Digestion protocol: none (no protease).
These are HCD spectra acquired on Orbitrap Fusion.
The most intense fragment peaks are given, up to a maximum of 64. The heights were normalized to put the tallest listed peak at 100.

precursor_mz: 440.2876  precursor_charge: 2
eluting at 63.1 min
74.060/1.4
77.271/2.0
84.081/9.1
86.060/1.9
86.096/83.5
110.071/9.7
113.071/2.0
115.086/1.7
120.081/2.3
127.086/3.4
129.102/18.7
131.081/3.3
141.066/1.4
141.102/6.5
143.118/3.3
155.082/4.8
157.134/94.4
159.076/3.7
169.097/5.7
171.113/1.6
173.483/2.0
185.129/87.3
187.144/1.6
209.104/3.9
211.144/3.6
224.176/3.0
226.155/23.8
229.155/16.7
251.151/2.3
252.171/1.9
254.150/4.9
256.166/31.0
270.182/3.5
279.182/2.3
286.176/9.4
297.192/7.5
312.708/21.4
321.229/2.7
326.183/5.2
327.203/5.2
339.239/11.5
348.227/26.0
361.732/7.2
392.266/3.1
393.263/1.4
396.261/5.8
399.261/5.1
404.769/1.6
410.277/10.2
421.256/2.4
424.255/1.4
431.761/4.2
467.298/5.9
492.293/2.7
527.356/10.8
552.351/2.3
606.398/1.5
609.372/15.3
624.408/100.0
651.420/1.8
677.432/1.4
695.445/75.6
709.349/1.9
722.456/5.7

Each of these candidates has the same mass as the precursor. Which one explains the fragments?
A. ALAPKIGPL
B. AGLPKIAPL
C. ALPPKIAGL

Which one? A, ALAPKIGPL.

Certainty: 0.99
Peaks accounted for: immonium K-NH3 at 84.081, immonium L/I at 86.096, internal-GP-CO at 127.086, internal-AP-CO at 141.102, internal-IG-CO at 143.118, internal-GP at 155.082, a2 at 157.134, internal-AP at 169.097, internal-IG at 171.113, b2 at 185.129, y2-H2O at 211.144, internal-PK at 226.155, y2 at 229.155, b3 at 256.166, y3 at 286.176, internal-APK at 297.192, y6++ at 312.708, internal-PKI at 339.239, y7++ at 348.227, internal-PKIG at 396.261, y4 at 399.261, y8++ at 404.769, internal-LAPK at 410.277, y5 at 527.356, y6 at 624.408, b7 at 651.420, y7 at 695.445